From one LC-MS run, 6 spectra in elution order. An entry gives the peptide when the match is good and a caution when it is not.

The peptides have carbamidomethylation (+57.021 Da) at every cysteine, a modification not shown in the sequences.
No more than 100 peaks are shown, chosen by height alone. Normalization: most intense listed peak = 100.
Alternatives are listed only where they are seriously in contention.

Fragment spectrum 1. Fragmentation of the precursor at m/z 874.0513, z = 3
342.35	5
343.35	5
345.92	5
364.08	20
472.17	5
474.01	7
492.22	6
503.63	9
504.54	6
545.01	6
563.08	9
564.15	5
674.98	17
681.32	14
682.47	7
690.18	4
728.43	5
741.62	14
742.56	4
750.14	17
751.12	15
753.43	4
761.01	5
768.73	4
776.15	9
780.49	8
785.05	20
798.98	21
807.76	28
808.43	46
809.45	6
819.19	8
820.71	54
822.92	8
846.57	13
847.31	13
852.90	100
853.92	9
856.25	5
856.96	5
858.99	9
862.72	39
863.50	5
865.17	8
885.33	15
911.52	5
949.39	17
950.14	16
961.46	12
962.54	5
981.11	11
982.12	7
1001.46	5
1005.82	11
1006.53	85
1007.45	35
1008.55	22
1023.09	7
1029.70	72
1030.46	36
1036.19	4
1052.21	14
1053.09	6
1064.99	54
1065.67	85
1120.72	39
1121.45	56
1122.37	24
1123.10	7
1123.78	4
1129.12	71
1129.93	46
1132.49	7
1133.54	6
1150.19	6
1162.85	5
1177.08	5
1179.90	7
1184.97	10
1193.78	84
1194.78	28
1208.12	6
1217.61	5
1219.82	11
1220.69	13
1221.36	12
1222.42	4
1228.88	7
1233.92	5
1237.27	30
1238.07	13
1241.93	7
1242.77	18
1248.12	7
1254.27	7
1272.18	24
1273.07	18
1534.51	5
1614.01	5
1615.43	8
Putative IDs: {"M(ox)SEQACEEAGYKVDPEVS(fo)MIFR": "good"}
Calculated monoisotopic mass: 2619.1291 Da; Source protein: Formate acetyltransferase (C8U37_10827, A0A2T5IKY9); Residues: 110-131; Precursor neutral mass: 2619.132 Da
What each peak is: 681.32 y5 | 780.49 y6 +V | 1006.53 y8 +PE | 503.63 y8 2+ | 1121.45 y9 +D | 1220.69 y10 +V | 674.98 y11 2+ +K | 785.05 y13 2+ +GY | 820.71 y14 2+ +A | 885.33 y15 2+ +E | 949.39 y16 2+ +E | 1029.70 y17 2+ +C | 1064.99 y18 2+ +A | 1129.12 y19 2+ +Q | 1193.78 y20 2+ +E | 1237.27 y21 2+ +S | 364.08 b3 +M(ox)SE | 492.22 b4 +Q | 563.08 b5 +A | 981.11 b8 +CEE | 1052.21 b9 +A | 750.14 b13 2+ | 807.76 b14 2+ +D | 856.25 b15 2+ +P | 1150.19 b20 2+ | 798.98 b14-H2O 2+ | 847.31 b15-H2O 2+ | 961.46 b17-H2O 2+ | 682.47 y5 13C | 982.12 b8 13C | 1007.45 y8 13C | 1053.09 b9 13C | 1122.37 y9 13C

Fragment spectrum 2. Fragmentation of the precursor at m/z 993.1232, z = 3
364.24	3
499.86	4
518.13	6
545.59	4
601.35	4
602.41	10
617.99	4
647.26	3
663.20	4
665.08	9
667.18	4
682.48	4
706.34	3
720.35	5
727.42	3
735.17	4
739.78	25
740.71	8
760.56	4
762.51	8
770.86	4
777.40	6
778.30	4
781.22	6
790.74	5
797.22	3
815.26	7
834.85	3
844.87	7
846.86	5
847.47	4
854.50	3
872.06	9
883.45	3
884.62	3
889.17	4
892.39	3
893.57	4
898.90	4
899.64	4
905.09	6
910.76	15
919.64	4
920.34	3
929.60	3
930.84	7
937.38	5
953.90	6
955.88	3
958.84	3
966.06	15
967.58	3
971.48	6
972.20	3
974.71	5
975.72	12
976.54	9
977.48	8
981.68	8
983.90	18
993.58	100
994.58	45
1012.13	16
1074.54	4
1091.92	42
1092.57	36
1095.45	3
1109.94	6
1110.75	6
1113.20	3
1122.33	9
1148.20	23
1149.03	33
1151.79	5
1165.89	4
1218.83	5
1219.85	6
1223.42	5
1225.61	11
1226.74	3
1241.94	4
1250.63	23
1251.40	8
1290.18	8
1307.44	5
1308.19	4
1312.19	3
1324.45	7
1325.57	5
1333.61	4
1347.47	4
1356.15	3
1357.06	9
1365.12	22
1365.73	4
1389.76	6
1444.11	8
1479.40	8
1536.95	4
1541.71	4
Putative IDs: {"TFDNGM(ox)ICAS(fo)EQAAIVDSEIYDEVKK": "fair"}
Precursor neutral mass: 2976.348 Da
What each peak is: 1225.61 y10 | 790.74 y14 2+ | 854.50 y15 2+ +Q | 1012.13 y18 2+ +AS(fo)E | 1091.92 y19 2+ +C | 1149.03 y20 2+ +I | 815.26 y21 3+ +M(ox) | 1250.63 y22 2+ +G | 1365.12 y24 2+ +DN | 910.76 y24 3+ | 364.24 b3 +TFD | 770.86 b14 2+ | 601.35 y5-NH3 | 967.58 y17-H2O 2+ | 1356.15 y24-H2O 2+ | 518.13 b5-NH3 | 777.40 b7-H2O | 937.38 b8-H2O | 1226.74 y10 13C

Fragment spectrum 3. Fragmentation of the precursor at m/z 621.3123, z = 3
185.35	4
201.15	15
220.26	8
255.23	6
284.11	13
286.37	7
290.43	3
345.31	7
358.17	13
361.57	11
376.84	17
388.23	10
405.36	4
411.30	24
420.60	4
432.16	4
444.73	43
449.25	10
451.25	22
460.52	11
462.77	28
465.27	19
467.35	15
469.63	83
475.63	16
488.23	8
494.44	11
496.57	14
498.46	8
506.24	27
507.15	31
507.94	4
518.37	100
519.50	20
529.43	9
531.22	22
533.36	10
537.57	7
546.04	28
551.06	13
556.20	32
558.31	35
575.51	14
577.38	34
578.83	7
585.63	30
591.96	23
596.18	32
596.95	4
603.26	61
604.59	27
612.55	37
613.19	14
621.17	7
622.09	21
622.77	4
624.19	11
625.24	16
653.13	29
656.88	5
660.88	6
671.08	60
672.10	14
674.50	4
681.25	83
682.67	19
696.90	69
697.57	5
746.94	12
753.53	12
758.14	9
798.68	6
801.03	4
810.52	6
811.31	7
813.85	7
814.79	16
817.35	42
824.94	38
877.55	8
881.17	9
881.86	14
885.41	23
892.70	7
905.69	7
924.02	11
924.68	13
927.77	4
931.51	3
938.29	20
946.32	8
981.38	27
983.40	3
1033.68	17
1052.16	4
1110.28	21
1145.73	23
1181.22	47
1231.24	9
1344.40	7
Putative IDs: {"MLIAELPGVGAEYPMS(fo)R": "good"}
Calculated monoisotopic mass: 1860.9114 Da; Source protein: Aldehyde-alcohol dehydrogenase (C8U37_1337, A0A2T5I843); Residues: 332-348; Precursor neutral mass: 1860.915 Da
What each peak is: 681.25 y5 | 881.17 y7 +AE | 938.29 y8 +G | 469.63 y8 2+ | 596.18 y11 2+ +PGV | 358.17 b3 +MLI | 558.31 b5 +AE | 671.08 b6 +L | 462.77 b9 2+ +PGV | 981.38 b10 +G | 1344.40 b13 +AEY | 653.13 y12 2+ or b6-H2O | 672.10 b6 13C

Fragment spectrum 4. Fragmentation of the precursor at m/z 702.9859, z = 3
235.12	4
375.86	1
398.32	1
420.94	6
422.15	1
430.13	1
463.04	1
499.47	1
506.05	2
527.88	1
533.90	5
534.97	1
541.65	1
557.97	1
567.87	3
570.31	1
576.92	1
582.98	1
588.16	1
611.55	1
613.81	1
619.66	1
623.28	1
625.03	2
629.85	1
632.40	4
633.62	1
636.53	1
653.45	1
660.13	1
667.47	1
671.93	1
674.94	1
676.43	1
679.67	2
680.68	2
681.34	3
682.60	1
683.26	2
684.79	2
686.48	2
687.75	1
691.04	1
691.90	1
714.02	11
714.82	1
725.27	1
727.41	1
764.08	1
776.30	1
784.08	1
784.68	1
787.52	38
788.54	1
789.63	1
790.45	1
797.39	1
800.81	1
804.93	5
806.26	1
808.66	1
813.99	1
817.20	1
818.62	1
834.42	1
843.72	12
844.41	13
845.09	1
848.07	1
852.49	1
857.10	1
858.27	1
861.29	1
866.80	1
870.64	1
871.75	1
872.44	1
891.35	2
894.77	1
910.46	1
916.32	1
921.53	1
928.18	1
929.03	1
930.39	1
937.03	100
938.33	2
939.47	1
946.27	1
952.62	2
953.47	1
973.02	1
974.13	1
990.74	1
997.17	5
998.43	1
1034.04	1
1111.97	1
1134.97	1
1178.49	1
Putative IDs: {"AM(diox)WLFYEHPESDFFGAK": "good"}
Calculated monoisotopic mass: 2105.9193 Da; Source protein: Aldehyde-alcohol dehydrogenase (C8U37_1337, A0A2T5I843); Residues: 563-579; Precursor neutral mass: 2105.936 Da
What each peak is: 567.87 y10 2+ | 632.40 y11 2+ +E | 714.02 y12 2+ +Y | 787.52 y13 2+ +F | 937.03 y15 2+ +WL | 625.03 y15 3+ | 679.67 y16 3+ +M(diox) | 235.12 b2 +AM(diox) | 420.94 b3 +W | 681.34 b5 +LF | 844.41 b6 +Y | 843.72 b13 2+ or y14 2+

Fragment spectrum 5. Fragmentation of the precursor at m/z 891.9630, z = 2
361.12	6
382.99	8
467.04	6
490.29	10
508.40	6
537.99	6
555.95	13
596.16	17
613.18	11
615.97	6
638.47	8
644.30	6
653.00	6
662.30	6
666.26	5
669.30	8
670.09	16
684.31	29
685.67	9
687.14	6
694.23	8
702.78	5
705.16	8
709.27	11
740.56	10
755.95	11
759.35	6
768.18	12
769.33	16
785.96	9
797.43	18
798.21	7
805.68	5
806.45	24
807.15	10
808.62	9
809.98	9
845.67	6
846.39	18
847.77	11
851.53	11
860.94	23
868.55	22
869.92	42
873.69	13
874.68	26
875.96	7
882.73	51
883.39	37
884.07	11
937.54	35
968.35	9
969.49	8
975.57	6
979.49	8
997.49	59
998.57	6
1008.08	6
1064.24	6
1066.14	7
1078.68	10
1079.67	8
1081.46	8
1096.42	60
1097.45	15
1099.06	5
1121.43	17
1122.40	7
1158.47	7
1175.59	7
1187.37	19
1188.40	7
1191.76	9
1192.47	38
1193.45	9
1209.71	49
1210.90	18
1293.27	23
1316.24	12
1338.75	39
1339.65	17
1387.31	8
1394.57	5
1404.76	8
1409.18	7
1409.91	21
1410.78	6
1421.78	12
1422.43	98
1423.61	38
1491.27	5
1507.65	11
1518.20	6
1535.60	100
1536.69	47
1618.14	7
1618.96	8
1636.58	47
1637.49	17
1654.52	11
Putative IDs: {"GNTTAELVEALATEITK and a sodium ion in place of a proton (+21.982 Da), position not fixed by the fragments": "good"}
Source protein: Aldehyde-alcohol dehydrogenase (C8U37_1337, A0A2T5I843); Residues: 791-807; Precursor neutral mass: 1781.911 Da
What each peak is: 361.12 y3 +ITK | 490.29 y4 +E | 662.30 y6 +AT | 846.39 y8 +AL | 997.49 y9 +E(na) | 1096.42 y10 +V | 1209.71 y11 +L | 1338.75 y12 +E | 755.95 y14 2+ +TA | 806.45 y15 2+ +T | 687.14 b7 | 937.54 b9 +VE(na) | 1121.43 b11 +AL | 1192.47 b12 +A | 1422.43 b14 +TE | 1535.60 b15 +I | 1636.58 b16 +T | 644.30 y6-H2O | 979.49 y9-H2O | 555.95 b6-H2O | 669.30 b7-H2O | 768.18 b8-H2O | 769.33 b8-NH3 | 1175.59 b12-NH3 | 1404.76 b14-H2O | 1394.57 a14 | 670.09 b7-NH3 or y12 2+ | 882.73 precursor-H2O 2+ | 998.57 y9 13C | 1097.45 y10 13C | 1122.40 b11 13C | 1193.45 b12 13C | 1210.90 y11 13C | 1339.65 y12 13C | 1423.61 b14 13C | 1536.69 b15 13C | 1637.49 b16 13C

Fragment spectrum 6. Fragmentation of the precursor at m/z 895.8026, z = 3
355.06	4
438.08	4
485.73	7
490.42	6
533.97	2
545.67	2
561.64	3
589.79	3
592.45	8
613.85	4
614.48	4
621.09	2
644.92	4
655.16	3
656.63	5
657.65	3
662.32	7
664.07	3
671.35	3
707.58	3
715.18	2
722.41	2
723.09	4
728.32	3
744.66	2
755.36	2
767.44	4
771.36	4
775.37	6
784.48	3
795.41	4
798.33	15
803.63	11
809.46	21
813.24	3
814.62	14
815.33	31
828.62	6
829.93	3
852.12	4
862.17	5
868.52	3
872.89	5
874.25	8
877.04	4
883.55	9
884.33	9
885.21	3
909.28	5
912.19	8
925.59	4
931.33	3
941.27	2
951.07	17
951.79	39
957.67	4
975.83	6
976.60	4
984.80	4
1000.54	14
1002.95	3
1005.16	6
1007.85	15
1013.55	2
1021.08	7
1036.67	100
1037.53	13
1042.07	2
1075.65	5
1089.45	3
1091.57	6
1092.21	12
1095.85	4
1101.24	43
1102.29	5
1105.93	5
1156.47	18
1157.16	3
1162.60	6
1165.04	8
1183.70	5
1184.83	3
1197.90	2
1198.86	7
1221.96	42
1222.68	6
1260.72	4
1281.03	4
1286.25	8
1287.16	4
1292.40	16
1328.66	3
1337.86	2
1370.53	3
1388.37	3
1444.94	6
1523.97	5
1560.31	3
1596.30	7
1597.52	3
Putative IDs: {"IENQEGLDNIDEILKVSQ(deam)GLMVAR": "good"}
Calculated monoisotopic mass: 2684.3691 Da; Source protein: Pyruvate kinase (C8U37_10753, A0A2T5ILI6); Residues: 221-244; Precursor neutral mass: 2684.386 Da
What each peak is: 775.37 y7 | 1444.94 y13 | 723.09 y13 2+ | 951.79 y17 2+ | 1007.85 y18 2+ +L | 1036.67 y19 2+ +G | 1101.24 y20 2+ +E | 1165.04 y21 2+ +Q | 1221.96 y22 2+ +N | 815.33 y22 3+ | 671.35 b6 | 784.48 b7 +L | 1013.55 b9 +DN | 1370.53 b12 +IDE | 1092.21 y20-H2O 2+ | 809.46 y22-H2O 3+ or y22-NH3 3+ | 1156.47 y21-H2O 2+ or y21-NH3 2+

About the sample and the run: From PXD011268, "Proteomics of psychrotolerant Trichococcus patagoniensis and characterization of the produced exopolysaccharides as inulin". This sample is of Trichococcus patagoniensis origin. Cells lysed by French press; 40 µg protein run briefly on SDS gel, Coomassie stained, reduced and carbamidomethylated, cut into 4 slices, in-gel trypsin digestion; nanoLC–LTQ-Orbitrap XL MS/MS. Experimental condition: strain: DSM 18806T; material: cells; treatment: growth at 30 °C; extract: French press lysate, in-gel tryptic digest; fraction: gel slice a. Digestion enzyme: trypsin. Fragmentation by CID. Expect fragment mass errors of up to 0.5 m/z.